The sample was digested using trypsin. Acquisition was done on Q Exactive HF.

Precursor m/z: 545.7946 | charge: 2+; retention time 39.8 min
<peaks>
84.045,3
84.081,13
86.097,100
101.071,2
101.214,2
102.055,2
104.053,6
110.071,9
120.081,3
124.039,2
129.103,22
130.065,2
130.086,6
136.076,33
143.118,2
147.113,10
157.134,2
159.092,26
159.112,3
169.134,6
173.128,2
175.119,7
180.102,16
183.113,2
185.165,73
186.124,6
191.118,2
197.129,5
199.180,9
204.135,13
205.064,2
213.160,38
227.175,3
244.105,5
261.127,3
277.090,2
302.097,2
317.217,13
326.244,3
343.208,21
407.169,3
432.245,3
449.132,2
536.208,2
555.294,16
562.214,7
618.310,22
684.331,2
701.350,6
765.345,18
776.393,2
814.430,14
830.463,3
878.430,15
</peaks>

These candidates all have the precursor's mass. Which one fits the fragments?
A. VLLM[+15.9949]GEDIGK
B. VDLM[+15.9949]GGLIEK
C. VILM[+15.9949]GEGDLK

A, namely VLLM[+15.9949]GEDIGK. b and y ions that find a matching peak: 9 for A, 1 for B and 7 for C.

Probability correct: 0.99
Interpreted peaks: Imm-E-H2O at 84.045; Imm-K-NH3 at 84.081; Imm-L/I at 86.097; Imm-E at 102.055; Imm-M at 104.053; y1-H2O at 129.103; y1-NH3 at 130.086; y1 at 147.113; a2 at 185.165; y2-H2O at 186.124; internal LL-CO at 199.180; y2 at 204.135; internal M[+15.9949]G at 205.064; b2 at 213.160; internal LL at 227.175; internal LM[+15.9949] at 261.127; internal GED at 302.097; y3 at 317.217; b3 at 326.244; y4 at 432.245; internal M[+15.9949]GED at 449.132; y6 at 618.310; y7-CH4SO at 701.350; y7 at 765.345; y8-CH4SO at 814.430; y8 at 878.430